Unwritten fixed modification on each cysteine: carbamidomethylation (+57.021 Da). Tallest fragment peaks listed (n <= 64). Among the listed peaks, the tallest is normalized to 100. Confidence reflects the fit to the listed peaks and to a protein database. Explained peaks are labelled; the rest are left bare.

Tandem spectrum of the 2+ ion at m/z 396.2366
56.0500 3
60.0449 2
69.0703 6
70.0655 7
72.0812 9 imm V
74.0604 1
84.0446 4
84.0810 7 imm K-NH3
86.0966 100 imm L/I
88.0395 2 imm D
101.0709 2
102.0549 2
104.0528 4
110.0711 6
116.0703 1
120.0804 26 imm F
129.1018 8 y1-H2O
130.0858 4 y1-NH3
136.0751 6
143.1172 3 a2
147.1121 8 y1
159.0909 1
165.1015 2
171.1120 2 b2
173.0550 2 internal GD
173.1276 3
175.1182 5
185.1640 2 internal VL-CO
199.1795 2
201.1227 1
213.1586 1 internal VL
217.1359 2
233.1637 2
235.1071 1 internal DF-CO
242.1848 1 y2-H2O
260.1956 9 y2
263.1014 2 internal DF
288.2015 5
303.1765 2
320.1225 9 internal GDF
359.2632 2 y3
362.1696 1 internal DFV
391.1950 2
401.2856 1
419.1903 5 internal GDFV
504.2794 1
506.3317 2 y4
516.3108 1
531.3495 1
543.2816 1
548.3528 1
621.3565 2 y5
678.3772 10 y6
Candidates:
1. IGDFVLK: 0.99
Modified residues: none
Calculated mass: 790.4589 Da
Error: -0.3 ppm
Matched intensity: 73%
Bond coverage: 6 of 6
Precursor neutral mass: 790.459 Da

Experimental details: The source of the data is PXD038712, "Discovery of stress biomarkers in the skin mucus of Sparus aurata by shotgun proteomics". Material from Sparus aurata was analysed. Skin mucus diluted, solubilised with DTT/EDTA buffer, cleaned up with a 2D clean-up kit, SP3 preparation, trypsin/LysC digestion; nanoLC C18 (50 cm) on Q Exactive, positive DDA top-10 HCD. Protease: trypsin. Spectra from Q Exactive.